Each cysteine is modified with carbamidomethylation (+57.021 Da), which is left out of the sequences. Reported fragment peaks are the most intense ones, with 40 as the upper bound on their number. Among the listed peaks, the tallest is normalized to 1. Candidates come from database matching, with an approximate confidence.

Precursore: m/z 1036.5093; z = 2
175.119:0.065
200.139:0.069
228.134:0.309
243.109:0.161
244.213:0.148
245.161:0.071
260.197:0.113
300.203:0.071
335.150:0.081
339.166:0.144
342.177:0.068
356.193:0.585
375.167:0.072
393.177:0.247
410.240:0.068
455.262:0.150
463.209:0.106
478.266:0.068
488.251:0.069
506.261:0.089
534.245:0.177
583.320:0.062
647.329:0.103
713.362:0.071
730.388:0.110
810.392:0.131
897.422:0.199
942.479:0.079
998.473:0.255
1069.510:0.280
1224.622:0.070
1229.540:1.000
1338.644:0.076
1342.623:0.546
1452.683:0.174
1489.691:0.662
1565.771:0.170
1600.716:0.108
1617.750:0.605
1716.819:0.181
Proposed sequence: LNQVQFICATSYLAQCR
Probability correct: 99%
Modifications: only the fixed ones | Molecular formula: C89H142N26O27S2 | Calculated monoisotopic mass: 2070.9979 Da | Mass error: +3.0 ppm | Cleavages seen: 15 of 16
Peaks accounted for: 175.12 = y1, 200.14 = a2, 228.13 = b2, 243.11 = internal-NQ, 335.15 = y2, 339.17 = b3-NH3, 342.18 = internal-NQV, 356.19 = b3, 455.26 = b4, 463.21 = y3, 534.25 = y4, 583.32 = b5, 647.33 = y5, 713.36 = b6-NH3, 730.39 = b6, 810.39 = y6, 897.42 = y7, 998.47 = y8, 1069.51 = y9, 1229.54 = y10, 1342.62 = y11, 1489.69 = y12, 1600.72 = y13-NH3, 1617.75 = y13, 1716.82 = y14

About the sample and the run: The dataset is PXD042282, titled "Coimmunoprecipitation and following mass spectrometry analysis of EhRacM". Organism(s): Entamoeba histolytica HM-1:IMSS. The sample was digested using trypsin. Spectra were acquired on Orbitrap Fusion Lumos.